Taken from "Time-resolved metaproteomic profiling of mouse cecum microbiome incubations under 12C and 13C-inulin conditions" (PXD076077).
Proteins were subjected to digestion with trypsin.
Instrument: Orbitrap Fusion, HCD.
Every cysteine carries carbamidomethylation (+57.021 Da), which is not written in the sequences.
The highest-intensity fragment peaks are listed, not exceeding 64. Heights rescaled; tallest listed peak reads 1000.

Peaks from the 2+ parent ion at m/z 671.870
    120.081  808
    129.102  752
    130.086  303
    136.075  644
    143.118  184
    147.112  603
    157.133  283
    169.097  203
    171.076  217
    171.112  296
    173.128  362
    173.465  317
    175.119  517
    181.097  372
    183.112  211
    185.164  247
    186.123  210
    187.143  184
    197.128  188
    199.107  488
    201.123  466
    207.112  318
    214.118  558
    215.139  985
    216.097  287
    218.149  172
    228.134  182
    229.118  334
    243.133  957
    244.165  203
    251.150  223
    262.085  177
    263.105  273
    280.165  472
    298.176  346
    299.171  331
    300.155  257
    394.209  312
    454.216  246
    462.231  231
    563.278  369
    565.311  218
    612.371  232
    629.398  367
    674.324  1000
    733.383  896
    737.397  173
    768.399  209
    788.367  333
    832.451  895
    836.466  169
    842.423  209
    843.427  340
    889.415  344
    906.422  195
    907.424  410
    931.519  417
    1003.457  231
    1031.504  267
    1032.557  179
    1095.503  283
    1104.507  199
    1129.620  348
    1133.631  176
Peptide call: VNPTVVGITGSNGK, 99%
PTMs: none
Elemental formula: C57H99N17O20
Matched intensity: 31%
Cleavages seen: 8 of 13
Observed mass: 1341.725 Da
Order taken from the database: V1-N2, G7-I8, G10-G13
Assignments: 147.112 y1, 462.231 y5, 563.278 y6, 733.383 y8, 832.451 y9, 931.519 y10, 1032.557 y11, 1129.620 y12, 565.311 y12++, 214.118 b2, 129.102 y1-H2O, 130.086 y1-NH3, 394.209 b4-H2O, 186.123 a2, 280.165 internal PTV-H2O, 298.176 internal PTV